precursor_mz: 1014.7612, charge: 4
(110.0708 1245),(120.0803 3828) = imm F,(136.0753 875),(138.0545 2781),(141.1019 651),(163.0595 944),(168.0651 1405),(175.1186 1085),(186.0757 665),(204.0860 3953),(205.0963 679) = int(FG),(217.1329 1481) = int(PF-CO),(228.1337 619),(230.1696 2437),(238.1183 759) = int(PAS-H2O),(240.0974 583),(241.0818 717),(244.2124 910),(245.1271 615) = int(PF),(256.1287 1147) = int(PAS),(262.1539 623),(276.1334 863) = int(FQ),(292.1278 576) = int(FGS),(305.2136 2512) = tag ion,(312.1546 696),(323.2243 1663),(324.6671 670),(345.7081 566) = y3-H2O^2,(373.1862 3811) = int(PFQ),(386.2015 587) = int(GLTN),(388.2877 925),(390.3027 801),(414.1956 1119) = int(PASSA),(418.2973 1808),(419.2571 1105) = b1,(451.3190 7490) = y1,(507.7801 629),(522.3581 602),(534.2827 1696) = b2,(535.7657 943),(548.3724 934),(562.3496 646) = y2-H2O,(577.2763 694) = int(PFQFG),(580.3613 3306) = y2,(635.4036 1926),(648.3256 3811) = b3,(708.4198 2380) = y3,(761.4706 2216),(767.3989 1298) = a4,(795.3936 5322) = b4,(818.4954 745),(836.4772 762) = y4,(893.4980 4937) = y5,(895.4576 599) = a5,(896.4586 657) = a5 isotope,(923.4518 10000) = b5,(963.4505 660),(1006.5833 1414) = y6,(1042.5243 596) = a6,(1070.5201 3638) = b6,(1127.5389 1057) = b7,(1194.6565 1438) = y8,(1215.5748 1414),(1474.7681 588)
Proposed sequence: [TMTpro]-NDNFQFGSSSGLTNPASSAPFQFGVSTLGQQEK[TMTpro]
Conf.: very likely
Other possibilities: none in contention
Modifications: a TMTpro tag on the N-terminus and a TMTpro tag on K33
Bonds covered: 14 of 32
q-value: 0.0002
Taxon: Mus musculus
Precursor neutral mass: 4055.016 Da
Order not shown by the fragments: S8-V25, S26-T27

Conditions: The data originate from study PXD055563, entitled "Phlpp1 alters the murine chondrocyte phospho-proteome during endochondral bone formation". The sample was obtained from Mus musculus. Sample conditions: material: chondrocytes; extract: total protein (unenriched); fraction: 09. Peptides were produced with trypsin as the protease. The instrument was Orbitrap Fusion Lumos.